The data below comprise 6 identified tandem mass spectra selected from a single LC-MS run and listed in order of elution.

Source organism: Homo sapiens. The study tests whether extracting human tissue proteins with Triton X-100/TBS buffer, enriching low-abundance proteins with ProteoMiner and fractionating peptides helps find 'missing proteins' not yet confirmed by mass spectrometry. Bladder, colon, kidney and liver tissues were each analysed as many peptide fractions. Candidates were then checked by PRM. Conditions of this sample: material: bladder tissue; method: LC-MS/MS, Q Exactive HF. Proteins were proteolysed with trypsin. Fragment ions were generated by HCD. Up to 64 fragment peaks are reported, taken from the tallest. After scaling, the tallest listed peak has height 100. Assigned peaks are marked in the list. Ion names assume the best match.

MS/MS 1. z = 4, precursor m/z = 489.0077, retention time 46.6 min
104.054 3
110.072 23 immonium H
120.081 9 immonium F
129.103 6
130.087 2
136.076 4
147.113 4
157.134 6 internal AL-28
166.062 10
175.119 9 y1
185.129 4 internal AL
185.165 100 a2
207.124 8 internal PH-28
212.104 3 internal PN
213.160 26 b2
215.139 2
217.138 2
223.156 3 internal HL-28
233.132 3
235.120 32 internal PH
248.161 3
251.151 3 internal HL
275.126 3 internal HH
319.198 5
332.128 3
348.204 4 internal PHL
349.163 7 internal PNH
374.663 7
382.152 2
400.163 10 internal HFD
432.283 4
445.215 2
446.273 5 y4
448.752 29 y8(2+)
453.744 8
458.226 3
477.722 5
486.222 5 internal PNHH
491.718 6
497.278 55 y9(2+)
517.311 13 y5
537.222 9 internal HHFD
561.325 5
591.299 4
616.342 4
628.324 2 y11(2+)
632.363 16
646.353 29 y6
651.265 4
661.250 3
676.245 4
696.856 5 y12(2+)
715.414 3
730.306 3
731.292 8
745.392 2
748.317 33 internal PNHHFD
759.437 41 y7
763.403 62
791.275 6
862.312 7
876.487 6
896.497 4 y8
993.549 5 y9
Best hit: LVPNHHFDPHLEASALR
Probability correct: 0.99
Source protein: Neurobeachin-like protein 2 (NBEAL2, Q6ZNJ1) | Measured neutral mass: 1952.002 Da | Residues whose order the peaks leave open: L1-V2, P3-H5, F7-D8, S14-L16

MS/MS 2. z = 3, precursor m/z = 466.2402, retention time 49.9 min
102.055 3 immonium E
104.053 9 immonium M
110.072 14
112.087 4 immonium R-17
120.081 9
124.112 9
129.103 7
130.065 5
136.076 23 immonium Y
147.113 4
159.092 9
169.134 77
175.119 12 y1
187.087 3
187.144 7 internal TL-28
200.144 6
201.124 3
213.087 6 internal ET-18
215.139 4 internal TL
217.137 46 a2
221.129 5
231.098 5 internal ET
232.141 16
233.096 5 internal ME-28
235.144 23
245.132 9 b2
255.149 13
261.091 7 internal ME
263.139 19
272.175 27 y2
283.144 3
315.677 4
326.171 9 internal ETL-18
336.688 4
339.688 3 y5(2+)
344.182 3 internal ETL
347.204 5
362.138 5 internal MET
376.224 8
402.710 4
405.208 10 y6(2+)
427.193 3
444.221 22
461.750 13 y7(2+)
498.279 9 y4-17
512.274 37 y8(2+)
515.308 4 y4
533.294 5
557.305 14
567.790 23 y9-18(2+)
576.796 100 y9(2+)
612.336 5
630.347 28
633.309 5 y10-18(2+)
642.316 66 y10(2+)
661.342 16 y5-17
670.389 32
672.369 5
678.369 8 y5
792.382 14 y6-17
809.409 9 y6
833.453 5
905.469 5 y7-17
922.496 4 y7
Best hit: LMETLMYSRPR
Probability correct: 0.99
Source protein: SLIT and NTRK-like protein 6 (SLITRK6, Q9H5Y7) | Measured neutral mass: 1395.699 Da | Residues whose order the peaks leave open: S8-R9

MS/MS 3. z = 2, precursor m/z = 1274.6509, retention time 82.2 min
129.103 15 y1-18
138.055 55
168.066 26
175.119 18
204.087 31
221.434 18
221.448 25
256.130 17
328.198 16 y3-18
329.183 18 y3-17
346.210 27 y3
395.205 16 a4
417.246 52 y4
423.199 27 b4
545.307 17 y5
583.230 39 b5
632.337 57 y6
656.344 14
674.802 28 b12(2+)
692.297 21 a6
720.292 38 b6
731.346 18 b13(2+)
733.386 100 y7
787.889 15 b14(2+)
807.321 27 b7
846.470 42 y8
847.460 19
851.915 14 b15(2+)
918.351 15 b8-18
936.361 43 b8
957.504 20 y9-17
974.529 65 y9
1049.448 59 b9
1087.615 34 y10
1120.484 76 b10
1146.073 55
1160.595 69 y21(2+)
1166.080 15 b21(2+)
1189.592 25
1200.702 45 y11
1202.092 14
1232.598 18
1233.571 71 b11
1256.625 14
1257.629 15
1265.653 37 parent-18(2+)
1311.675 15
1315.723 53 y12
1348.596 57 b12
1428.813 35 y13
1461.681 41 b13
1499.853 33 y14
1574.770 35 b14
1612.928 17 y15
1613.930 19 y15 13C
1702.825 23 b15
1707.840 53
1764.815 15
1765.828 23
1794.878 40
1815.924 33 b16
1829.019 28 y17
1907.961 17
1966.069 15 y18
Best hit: LDGHC(cam)HSELAIDIIQITSQAQAK
Probability correct: 0.99
Source protein: Tumor necrosis factor alpha-induced protein 2 (TNFAIP2, Q03169) | Measured neutral mass: 2547.287 Da | Residues whose order the peaks leave open: L1-D2, G3-H4, A22-K23

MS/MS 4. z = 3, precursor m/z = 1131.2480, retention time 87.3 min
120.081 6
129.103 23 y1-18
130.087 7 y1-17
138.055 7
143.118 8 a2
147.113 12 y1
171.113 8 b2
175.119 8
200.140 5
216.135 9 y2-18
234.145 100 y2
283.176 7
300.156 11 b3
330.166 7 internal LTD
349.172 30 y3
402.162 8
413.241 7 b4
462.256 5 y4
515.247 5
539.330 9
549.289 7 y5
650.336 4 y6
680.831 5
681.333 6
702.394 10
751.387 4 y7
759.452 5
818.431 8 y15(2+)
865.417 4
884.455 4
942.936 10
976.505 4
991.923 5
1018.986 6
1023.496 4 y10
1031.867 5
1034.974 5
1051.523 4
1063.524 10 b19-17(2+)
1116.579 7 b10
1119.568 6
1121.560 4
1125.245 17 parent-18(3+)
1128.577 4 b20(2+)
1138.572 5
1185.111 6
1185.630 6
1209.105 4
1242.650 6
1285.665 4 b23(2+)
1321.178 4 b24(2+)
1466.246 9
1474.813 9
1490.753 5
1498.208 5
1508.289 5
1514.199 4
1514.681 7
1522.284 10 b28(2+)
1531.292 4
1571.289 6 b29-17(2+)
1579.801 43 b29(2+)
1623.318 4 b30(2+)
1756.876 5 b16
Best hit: GIEILTDMSRPVELSDRETLLNSATTSLN(deam)SK
Probability correct: 0.99
Source protein: T-complex protein 1 subunit delta (CCT4, P50991) | Measured neutral mass: 3390.722 Da | Residues whose order the peaks leave open: G1-I2, L5-R10, P11-D16, R17-L20, N22-S23

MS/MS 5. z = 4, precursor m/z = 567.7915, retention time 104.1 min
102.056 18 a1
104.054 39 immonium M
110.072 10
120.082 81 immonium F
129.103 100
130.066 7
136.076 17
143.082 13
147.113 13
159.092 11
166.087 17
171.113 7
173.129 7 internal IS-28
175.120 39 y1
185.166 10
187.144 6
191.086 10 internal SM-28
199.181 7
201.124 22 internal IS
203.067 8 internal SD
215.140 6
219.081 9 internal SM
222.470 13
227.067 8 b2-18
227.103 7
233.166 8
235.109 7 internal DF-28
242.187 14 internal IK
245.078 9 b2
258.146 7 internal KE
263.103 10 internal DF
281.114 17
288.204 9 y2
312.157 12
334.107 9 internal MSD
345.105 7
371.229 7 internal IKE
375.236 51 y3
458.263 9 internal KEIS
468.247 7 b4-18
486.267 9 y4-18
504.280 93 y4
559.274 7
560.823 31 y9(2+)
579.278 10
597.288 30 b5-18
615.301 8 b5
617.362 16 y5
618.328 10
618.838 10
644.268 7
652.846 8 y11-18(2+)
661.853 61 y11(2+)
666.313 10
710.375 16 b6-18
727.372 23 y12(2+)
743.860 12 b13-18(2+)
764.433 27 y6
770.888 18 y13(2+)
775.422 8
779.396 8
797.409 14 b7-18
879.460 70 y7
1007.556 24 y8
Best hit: EDIKEISMSDLKDFLESIR
Probability correct: 0.99
Source protein: Exocyst complex component 6 (EXOC6, Q8TAG9) | Measured neutral mass: 2267.137 Da | Residues whose order the peaks leave open: E1-D2, I3-E5, S9-D10

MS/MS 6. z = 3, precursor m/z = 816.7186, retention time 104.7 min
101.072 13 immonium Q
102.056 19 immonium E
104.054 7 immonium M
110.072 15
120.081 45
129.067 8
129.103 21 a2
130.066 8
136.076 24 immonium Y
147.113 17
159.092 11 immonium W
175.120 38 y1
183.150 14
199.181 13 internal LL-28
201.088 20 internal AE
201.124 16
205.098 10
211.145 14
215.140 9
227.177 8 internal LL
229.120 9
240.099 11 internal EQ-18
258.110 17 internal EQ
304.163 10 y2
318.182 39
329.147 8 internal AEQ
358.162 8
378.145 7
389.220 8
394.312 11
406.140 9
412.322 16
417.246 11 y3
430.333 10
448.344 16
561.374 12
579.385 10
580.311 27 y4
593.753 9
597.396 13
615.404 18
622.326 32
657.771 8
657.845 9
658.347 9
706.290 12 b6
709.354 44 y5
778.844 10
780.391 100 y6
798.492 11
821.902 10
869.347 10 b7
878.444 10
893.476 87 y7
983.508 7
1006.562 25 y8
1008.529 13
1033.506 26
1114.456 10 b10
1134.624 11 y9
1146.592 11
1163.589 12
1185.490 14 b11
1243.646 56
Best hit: VGSEWM(ox)YSSAAEQLLAEYLER
Probability correct: 0.99
Source protein: 5'-3' exoribonuclease 1 (XRN1, Q8IZH2) | Measured neutral mass: 2447.134 Da | Residues whose order the peaks leave open: V1-M6, S8-A10